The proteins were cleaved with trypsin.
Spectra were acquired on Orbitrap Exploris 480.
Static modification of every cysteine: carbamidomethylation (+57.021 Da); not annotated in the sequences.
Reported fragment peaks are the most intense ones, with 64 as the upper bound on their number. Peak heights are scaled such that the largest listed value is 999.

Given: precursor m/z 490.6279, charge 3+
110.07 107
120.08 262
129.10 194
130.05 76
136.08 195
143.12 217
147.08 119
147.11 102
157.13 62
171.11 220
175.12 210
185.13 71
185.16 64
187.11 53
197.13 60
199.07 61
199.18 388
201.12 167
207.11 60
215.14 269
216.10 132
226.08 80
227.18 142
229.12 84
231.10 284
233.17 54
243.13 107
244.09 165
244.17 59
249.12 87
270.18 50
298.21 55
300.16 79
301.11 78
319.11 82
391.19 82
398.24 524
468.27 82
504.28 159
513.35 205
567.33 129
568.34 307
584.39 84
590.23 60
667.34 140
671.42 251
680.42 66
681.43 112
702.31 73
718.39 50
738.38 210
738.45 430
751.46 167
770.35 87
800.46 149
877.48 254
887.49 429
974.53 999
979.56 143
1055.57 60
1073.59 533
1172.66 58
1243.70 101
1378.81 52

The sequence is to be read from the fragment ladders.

The precursor appears at m/z 490.6279 with charge 3+; its neutral mass is 1468.862 Da.

The y series goes from the C-terminus, and its starting value is water plus a proton (19.018):
y1 175.12: +156.10 = R
y 513.35: +338.23 = an unresolved gap
y 584.39: +71.04 = A
y 671.42: +87.03 = S
y 800.46: +129.04 = E
y 887.49: +87.03 = S
y 974.53: +87.04 = S
y 1073.59: +99.06 = V
y 1172.66: +99.07 = V
y 1243.70: +71.04 = A
Final y -> MH+: 226.17 = tentatively L/I + L/I

b ions read from the N-terminal end; the starting point is a proton (1.007):
b2 227.18: +226.17 = tentatively L/I + L/I
b3 298.21: +71.03 = A

From these steps alone: {226.17}AVVSSESA{338.23}R.

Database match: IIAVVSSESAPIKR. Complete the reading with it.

226.17 = II (calculated 226.168)
338.23 = PIK (calculated 338.232)
The peptide's calculated mass is 1468.861 Da.

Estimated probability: 0.99
Assigned peaks: y1 (175.12) | a2 (199.18) | b2 (227.18) | internal AVV (270.18) | b3 (298.21) | y4 (513.35) | y5 (584.39) | y6 (671.42) | y7 (800.46) | y8 (887.49) | y9 (974.53) | y10-H2O (1055.57) | y10 (1073.59) | y11 (1172.66) | y12 (1243.70)